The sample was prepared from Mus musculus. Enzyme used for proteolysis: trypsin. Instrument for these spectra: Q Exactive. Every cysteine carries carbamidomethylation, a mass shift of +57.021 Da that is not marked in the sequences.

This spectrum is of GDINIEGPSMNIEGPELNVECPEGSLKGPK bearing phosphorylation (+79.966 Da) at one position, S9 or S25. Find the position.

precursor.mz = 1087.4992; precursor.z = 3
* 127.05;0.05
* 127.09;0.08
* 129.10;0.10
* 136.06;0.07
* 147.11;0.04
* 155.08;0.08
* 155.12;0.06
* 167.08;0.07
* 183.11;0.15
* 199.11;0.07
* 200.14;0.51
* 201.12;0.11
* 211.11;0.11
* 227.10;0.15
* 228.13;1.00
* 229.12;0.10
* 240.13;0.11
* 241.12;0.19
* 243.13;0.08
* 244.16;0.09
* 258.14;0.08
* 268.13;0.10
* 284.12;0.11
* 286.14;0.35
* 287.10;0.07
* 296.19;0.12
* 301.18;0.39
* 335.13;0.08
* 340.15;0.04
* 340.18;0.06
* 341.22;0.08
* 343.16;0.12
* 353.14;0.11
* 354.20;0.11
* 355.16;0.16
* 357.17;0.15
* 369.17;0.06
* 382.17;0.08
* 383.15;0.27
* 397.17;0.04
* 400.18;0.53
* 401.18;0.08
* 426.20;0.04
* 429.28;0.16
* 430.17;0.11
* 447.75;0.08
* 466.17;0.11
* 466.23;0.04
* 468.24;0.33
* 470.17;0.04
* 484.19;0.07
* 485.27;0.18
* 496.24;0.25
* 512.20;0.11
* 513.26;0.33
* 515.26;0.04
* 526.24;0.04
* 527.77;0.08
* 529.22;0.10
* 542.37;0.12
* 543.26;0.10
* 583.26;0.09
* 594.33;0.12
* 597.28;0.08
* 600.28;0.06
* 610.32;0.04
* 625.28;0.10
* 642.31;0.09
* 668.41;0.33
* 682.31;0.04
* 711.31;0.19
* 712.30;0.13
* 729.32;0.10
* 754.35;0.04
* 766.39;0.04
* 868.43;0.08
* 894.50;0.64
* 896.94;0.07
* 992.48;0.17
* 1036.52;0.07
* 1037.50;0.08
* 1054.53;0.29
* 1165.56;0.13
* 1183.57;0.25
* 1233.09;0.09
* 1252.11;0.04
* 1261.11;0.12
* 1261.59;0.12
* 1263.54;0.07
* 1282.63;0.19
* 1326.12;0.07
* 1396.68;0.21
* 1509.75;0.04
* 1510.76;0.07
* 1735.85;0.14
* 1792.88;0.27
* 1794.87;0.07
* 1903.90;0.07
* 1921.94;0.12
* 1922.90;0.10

S25 fits y7 at 766.39 and y9 at 992.48; the alternative, S9, fails to. The modification sits at S25, so the peptide is GDINIEGPSMNIEGPELNVECPEGS[+79.9663]LKGPK.

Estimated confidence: very strong
Peak annotations: 147.11: y1 | 244.16: y2 | 301.18: y3 | 429.28: y4 | 542.37: y5 | 766.39: y7 | 992.48: y9 | 286.14: b3 | 400.18: b4 | 513.26: b5 | 642.31: b6 | 129.10: y1-H2O | 668.41: y7-H3PO4 | 894.50: y9-H3PO4 | 447.75: y9-H3PO4²⁺ | 1054.53: y10-H3PO4 | 527.77: y10-H3PO4²⁺ | 1183.57: y11-H3PO4 | 1263.54: y11-H2O | 1282.63: y12-H3PO4 | 1396.68: y13-H3PO4 | 1509.75: y14-H3PO4 | 1735.85: y16-H3PO4 | 868.43: y16-H3PO4²⁺ | 1792.88: y17-H3PO4 | 896.94: y17-H3PO4²⁺ | 1921.94: y18-H3PO4 | 1261.11: y24-H3PO4²⁺ | 268.13: b3-H2O | 382.17: b4-H2O | 383.15: b4-NH3 | 496.24: b5-NH3 | 625.28: b6-NH3 | 682.31: b7-NH3 | 258.14: a3 | 485.27: a5 | 127.09: internal GP-CO | 155.08: internal GP | 199.11: internal PE-CO | 200.14: internal IN-CO | 201.12: internal DI-CO | 227.10: internal PE | 228.13: internal IN | 229.12: internal DI | 243.13: internal IE | 284.12: internal EGP | 340.18: internal PEL | 341.22: internal INI | 343.16: internal DIN | 357.17: internal NIE | 430.17: internal PSMN | 543.26: internal PSMNI | 1510.76: y14-H3PO4+i